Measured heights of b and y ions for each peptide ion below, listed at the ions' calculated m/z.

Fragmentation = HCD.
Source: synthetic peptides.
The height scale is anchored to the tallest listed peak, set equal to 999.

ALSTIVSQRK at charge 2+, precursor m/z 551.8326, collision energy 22
147.11 | 40 [y1] / 185.13 | 250 [b2] / 272.16 | 110 [b3] / 303.21 | 50 [y2] / 365.73 | 30 [y6²⁺] / 373.21 | 120 [b4]
416.26 | 210 [y7²⁺] / 431.27 | 80 [y3] / 459.77 | 999 [y8²⁺] / 478.78 | 70 [b9²⁺] / 486.29 | 140 [b5] / 516.31 | 130 [y9²⁺]
518.30 | 370 [y4] / 585.36 | 70 [b6] / 617.37 | 809 [y5] / 730.46 | 190 [y6] / 831.50 | 150 [y7] / 918.54 | 390 [y8]
956.55 | 70 [b9]

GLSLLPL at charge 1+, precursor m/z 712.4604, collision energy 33
171.11 | 95 [b2] / 229.15 | 999 [y2] / 258.14 | 419 [b3] / 342.24 | 135 [y3] / 371.23 | 742 [b4] / 484.31 | 162 [b5]

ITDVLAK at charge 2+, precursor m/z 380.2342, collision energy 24
147.11 | 40 [y1] / 215.14 | 170 [b2] / 218.15 | 130 [y2] / 323.69 | 10 [y6²⁺] / 330.17 | 20 [b3] / 331.23 | 100 [y3]
429.23 | 50 [b4] / 430.30 | 120 [y4] / 545.33 | 500 [y5] / 646.38 | 999 [y6]

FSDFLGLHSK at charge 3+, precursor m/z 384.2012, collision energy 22
147.11 | 30 [y1] / 186.11 | 40 [y3²⁺] / 234.14 | 160 [y2] / 235.11 | 599 [b2] / 242.65 | 20 [y4²⁺] / 271.16 | 90 [y5²⁺]
327.70 | 110 [y6²⁺] / 350.13 | 430 [b3] / 371.20 | 190 [y3] / 401.23 | 380 [y7²⁺] / 458.75 | 500 [y8²⁺] / 484.29 | 70 [y4]
497.20 | 70 [b4] / 502.26 | 999 [y9²⁺] / 541.31 | 789 [y5] / 654.39 | 320 [y6] / 667.31 | 10 [b6] / 801.46 | 100 [y7]

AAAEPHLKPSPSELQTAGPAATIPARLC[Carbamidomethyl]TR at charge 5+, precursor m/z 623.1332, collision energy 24
143.08 | 60 [b2] / 214.12 | 20 [b3] / 343.16 | 60 [b4] / 437.24 | 120 [y7²⁺] / 439.23 | 20 [b13³⁺] / 442.92 | 679 [y12³⁺]
461.92 | 240 [y13³⁺] / 476.92 | 30 [b14³⁺] / 493.78 | 40 [y8²⁺] / 519.28 | 30 [y15³⁺] / 519.61 | 90 [b15³⁺] / 544.31 | 230 [y9²⁺]
550.30 | 10 [b11²⁺] / 553.29 | 100 [b16³⁺] / 561.97 | 50 [y16³⁺] / 576.97 | 20 [b17³⁺] / 579.82 | 320 [y10²⁺] / 595.98 | 50 [b18³⁺]
615.34 | 290 [y11²⁺] / 628.33 | 20 [b19³⁺] / 652.01 | 10 [b20³⁺] / 658.34 | 120 [b13²⁺] / 663.87 | 749 [y12²⁺] / 690.36 | 30 [b7]
692.38 | 999 [y13²⁺] / 714.88 | 130 [b14²⁺] / 727.90 | 210 [y14²⁺] / 765.40 | 20 [y22³⁺] / 778.42 | 240 [y15²⁺] / 778.91 | 370 [b15²⁺]
779.41 | 260 [b24³⁺] / 818.45 | 10 [b8] / 829.43 | 180 [b16²⁺] / 842.45 | 30 [y16²⁺] / 864.95 | 120 [b17²⁺] / 893.46 | 250 [b18²⁺]

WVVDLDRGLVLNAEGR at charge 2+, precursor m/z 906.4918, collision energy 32
175.12 | 200 [y1] / 232.14 | 529 [y2] / 286.15 | 260 [b2] / 361.18 | 30 [y3] / 385.22 | 40 [b3] / 432.22 | 70 [y4]
500.25 | 50 [b4] / 542.81 | 919 [y10²⁺] / 546.26 | 80 [y5] / 600.33 | 30 [y11²⁺] / 613.33 | 30 [b5] / 656.87 | 999 [y12²⁺]
659.35 | 110 [y6] / 714.38 | 70 [y13²⁺] / 726.40 | 20 [b13²⁺] / 728.36 | 30 [b6] / 758.42 | 70 [y7] / 763.92 | 60 [y14²⁺]
813.45 | 40 [y15²⁺] / 871.50 | 40 [y8] / 884.46 | 110 [b7] / 928.52 | 210 [y9] / 1054.57 | 40 [b9] / 1084.62 | 20 [y10]
1153.64 | 70 [b10] / 1266.72 | 50 [b11] / 1380.76 | 50 [b12] / 1451.80 | 30 [b13] / 1580.84 | 160 [b14] / 1637.86 | 50 [b15]

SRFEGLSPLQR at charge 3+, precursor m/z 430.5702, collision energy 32
175.12 | 210 [y1] / 244.14 | 40 [b2] / 257.16 | 370 [y4²⁺] / 300.68 | 60 [y5²⁺] / 303.18 | 180 [y2] / 389.20 | 50 [b7²⁺]
391.21 | 30 [b3] / 416.26 | 380 [y3] / 513.31 | 999 [y4] / 520.25 | 130 [b4] / 577.27 | 589 [b5] / 600.35 | 290 [y5]
690.36 | 390 [b6] / 777.39 | 110 [b7]

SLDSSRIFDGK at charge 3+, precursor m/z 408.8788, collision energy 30
147.11 | 210 [y1] / 201.12 | 250 [b2] / 204.13 | 989 [y2] / 316.15 | 10 [b3] / 319.16 | 100 [y3] / 411.73 | 20 [y7²⁺]
455.24 | 380 [y8²⁺] / 466.23 | 40 [y4] / 512.76 | 999 [y9²⁺] / 569.30 | 110 [y10²⁺] / 579.31 | 20 [y5] / 735.41 | 10 [y6]
909.48 | 10 [y8] / 1024.51 | 20 [y9]

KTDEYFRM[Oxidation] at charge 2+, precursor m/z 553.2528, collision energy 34
166.05 | 100 [y1] / 230.15 | 175 [b2] / 322.15 | 100 [y2] / 345.18 | 150 [b3] / 469.22 | 200 [y3] / 470.73 | 100 [b7²⁺]
474.22 | 50 [b4] / 632.29 | 375 [y4] / 637.28 | 25 [b5] / 761.33 | 425 [y5] / 784.35 | 150 [b6] / 876.36 | 825 [y6]
977.40 | 999 [y7]

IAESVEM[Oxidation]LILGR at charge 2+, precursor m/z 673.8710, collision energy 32
175.12 | 120 [y1] / 185.13 | 999 [b2] / 232.14 | 719 [y2] / 314.17 | 230 [b3] / 345.22 | 769 [y3] / 359.72 | 10 [y6²⁺]
401.20 | 110 [b4] / 424.24 | 40 [y7²⁺] / 458.31 | 410 [y4] / 473.77 | 30 [y8²⁺] / 500.27 | 30 [b5] / 517.29 | 20 [y9²⁺]
571.39 | 330 [y5] / 581.81 | 20 [y10²⁺] / 617.33 | 10 [y11²⁺] / 629.31 | 30 [b6] / 718.43 | 340 [y6] / 776.35 | 60 [b7]
847.47 | 819 [y7] / 889.43 | 60 [b8] / 946.54 | 270 [y8] / 1002.52 | 20 [b9] / 1033.57 | 539 [y9] / 1162.61 | 350 [y10]
1233.65 | 220 [y11]